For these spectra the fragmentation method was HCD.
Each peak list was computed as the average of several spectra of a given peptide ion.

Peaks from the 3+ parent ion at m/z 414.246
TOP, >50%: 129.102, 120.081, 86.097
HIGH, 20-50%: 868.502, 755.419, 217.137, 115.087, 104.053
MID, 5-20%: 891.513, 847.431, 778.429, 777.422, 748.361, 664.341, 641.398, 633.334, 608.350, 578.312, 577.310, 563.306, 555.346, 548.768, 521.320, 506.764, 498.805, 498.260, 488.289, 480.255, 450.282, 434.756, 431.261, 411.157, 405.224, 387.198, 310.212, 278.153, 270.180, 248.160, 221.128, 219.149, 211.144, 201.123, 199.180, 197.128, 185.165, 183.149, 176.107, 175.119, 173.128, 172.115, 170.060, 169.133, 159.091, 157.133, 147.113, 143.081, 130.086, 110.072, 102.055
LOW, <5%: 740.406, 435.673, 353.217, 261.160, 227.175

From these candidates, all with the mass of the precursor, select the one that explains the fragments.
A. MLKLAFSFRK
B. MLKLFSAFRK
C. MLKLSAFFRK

B

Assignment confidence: firm
Peak assignments:
86.10: L/I immonium
120.08: F immonium
129.10: y1-H2O
104.05: M immonium
755.42: y6
217.14: a2
868.50: y7
608.35: y5
147.11: y1
498.81: y8²⁺
521.32: y4
450.28: y3
555.35: y9²⁺
130.09: y1-NH3
434.76: y7²⁺
261.16: y4²⁺